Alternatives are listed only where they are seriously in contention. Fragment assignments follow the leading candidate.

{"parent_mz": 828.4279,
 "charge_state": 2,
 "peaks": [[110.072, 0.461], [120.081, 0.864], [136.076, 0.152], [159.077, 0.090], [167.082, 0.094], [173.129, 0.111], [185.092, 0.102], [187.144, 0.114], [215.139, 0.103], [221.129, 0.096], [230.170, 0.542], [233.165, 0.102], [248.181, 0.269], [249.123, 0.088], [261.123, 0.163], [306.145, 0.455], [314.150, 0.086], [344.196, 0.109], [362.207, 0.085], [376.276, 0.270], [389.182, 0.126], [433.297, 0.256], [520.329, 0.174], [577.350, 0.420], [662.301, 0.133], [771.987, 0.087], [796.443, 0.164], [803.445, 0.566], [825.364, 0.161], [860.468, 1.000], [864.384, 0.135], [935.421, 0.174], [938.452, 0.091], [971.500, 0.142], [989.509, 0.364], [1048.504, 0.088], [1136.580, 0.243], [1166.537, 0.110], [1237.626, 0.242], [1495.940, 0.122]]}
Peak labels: 120.081 = F immonium; 159.077 = b2; 187.144 = internal IT-CO; 215.139 = internal IT; 221.129 = internal TF-CO; 230.170 = tag ion; 249.123 = internal TF; 306.145 = b3; 344.196 = internal FIT-H2O; 362.207 = internal FIT; 376.276 = y1; 433.297 = y2; 520.329 = y3; 577.350 = y4; 803.445 = y6; 860.468 = y7; 971.500 = y8-H2O; 989.509 = y8; 1136.580 = y9; 1237.626 = y10
Top candidate: SAFITFEGPEGSGK[+229.1629] [0.99]
Monoisotopic mass: 1654.8405 Da | Error: +0.4 ppm | Share of listed intensity explained: 68% | From protein: Thymidylate kinase (tmk, P65248) | Observed mass: 1654.841 Da | Residues whose order the peaks leave open: S1-A2, P9-E10

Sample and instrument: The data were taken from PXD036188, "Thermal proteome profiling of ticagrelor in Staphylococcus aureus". The biological source of the sample is Staphylococcus aureus. The sample: tmt mix: ticagrelor doses and temperatures (2D thermal proteome profiling). Enzyme used for proteolysis: trypsin. Note that the instrument was Q Exactive.